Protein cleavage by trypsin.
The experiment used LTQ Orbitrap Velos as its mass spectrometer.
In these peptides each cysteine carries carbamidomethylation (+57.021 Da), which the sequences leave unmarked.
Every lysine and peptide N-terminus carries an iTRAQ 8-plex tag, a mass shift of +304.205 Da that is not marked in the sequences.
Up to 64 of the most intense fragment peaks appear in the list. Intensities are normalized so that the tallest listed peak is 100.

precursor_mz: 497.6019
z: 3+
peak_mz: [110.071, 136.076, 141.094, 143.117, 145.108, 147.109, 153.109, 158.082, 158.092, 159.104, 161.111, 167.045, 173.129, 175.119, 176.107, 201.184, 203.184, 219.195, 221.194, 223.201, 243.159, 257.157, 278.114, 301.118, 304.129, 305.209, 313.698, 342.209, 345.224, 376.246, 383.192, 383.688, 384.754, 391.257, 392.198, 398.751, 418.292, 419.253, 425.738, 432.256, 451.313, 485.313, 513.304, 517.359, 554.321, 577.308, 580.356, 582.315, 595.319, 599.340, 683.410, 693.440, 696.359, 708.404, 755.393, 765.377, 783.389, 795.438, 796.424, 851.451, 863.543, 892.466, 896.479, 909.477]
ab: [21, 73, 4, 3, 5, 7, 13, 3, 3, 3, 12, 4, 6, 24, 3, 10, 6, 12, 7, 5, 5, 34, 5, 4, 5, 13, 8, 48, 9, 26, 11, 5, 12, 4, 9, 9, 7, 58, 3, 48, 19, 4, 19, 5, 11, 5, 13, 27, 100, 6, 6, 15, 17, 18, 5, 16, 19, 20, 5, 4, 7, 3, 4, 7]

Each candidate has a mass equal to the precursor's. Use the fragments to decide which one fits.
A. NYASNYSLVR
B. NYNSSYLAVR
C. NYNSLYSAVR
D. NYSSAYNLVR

It is C, NYNSLYSAVR.

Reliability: 99%
Fragment assignments: 136.08 -> immonium Y, 158.09 -> y1-NH3, 175.12 -> y1, 257.16 -> y2-NH3, 278.11 -> internal YN, 345.22 -> y3, 391.26 -> a1, 419.25 -> b1, 432.26 -> y4, 554.32 -> a2, 577.31 -> y5-H2O, 582.32 -> b2, 595.32 -> y5, 696.36 -> b3, 708.40 -> y6, 755.39 -> a4, 765.38 -> b4-H2O, 783.39 -> b4, 795.44 -> y7, 896.48 -> b5, 909.48 -> y8